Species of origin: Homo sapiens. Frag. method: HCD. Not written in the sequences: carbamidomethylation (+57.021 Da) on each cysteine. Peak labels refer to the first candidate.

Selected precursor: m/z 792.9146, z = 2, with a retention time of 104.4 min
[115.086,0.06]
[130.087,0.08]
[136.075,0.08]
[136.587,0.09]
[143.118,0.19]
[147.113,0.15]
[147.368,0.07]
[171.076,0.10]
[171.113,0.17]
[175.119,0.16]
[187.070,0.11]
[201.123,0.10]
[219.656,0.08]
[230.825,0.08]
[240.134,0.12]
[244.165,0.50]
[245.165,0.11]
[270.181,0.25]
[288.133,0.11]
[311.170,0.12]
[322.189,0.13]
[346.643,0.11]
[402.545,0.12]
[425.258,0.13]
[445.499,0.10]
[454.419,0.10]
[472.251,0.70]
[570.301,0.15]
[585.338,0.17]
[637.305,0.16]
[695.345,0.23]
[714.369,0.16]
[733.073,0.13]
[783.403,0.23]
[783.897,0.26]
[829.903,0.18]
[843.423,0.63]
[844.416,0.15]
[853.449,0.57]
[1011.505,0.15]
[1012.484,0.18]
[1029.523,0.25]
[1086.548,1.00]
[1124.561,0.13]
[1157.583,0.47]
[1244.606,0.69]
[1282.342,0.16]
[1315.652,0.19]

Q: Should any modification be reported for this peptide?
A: No modification to report.

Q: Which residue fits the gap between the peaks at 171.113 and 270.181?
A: The interval measures 99.068 and matches valine (V), residue mass 99.068.

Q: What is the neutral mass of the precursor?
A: By the relation M = (m/z − 1.00728) × 2, M is 1583.815 Da.

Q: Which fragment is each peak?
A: {"143.118": "a_2", "171.113": "b_2", "175.119": "y_1", "270.181": "b_3", "472.251": "y_4", "585.338": "y_5", "714.369": "y_6", "843.423": "y_7", "853.449": "b_10-H2O", "1011.505": "y_9-H2O", "1012.484": "y_9-NH3", "1029.523": "y_9", "1086.548": "y_10", "1157.583": "y_11", "1244.606": "y_12", "1315.652": "y_13"}

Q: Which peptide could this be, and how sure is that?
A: {"GIVASAGSVEELPAER": 0.99}